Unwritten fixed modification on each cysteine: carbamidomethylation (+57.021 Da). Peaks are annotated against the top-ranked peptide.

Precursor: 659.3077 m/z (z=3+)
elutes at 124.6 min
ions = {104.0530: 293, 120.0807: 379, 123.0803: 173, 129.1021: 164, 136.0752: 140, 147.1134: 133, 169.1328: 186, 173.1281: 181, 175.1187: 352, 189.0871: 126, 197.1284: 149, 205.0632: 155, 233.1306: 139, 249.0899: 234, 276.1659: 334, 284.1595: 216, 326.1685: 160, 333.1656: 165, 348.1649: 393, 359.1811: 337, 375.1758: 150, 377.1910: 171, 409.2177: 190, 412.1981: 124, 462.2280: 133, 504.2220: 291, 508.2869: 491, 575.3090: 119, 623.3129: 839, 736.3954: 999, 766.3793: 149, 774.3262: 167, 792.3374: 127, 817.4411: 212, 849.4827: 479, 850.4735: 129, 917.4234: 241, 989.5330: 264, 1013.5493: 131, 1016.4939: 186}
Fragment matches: {"y1 +R": 175.1187, "y3 +FS": 409.2177, "y4 +V": 508.2869, "y5 +D": 623.3129, "y6 +I": 736.3954, "y7 +I": 849.4827, "b2 +M(+15.99)T": 249.0899, "b7": 792.3374, "y9-64": 989.5330, "b7-18": 774.3262, "internal GM(+15.99)": 205.0632, "immonium M": 104.0530, "immonium F": 120.0807}
Assignment: M(+15.99)TELETAMGM(+15.99)IIDVFSR
Conf.: 65%
Alternative assignments: M(+15.99)TELETAM(+15.99)GMIIDVFSR 35%
From protein: Protein S100-P (S100P, P25815)

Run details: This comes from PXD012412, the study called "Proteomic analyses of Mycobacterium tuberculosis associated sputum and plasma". Species listed for the study: Mycobacterium tuberculosis and Homo sapiens. Experimental condition: extract: FASP tryptic digest. The digestion used trypsin. The fragmentation method was HCD, and the measurements were made on Q Exactive.